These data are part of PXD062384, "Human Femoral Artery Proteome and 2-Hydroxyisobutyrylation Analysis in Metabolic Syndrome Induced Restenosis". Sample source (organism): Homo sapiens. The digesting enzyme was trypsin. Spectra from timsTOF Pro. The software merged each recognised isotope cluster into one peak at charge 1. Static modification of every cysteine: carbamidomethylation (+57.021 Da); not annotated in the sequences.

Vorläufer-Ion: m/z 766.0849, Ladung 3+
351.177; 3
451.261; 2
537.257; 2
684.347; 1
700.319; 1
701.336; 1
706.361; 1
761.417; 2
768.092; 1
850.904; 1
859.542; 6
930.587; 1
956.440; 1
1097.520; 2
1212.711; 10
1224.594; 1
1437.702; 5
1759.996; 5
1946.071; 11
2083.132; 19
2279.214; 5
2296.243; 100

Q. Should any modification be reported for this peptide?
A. The answer is no.

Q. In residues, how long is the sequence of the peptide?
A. 19 amino acid residues.

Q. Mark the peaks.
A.
b3 351.177
y3 451.261
b4 537.257
b5 700.319
y7 859.542
y8 930.587
b7 956.440
y11 1212.711
b12 1437.702
y15 1759.996
y16 1946.071
y17 2083.132
prec 2296.243

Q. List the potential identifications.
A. NVHWYQQKPGQAPVLVIYR
Confidence: 0.99
Alternatives: nothing close

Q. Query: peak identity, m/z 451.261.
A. The signal at m/z 451.261 is annotated y3: the last 3 residues (IYR), charge 1+.

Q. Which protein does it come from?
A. Immunoglobulin lambda variable 3-9 (IGLV3-9, A0A075B6K5), residues 50 to 68.

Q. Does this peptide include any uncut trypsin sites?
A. Zero missed sites.

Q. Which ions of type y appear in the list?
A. y3, y7, y8, y11, y15, y16 and y17.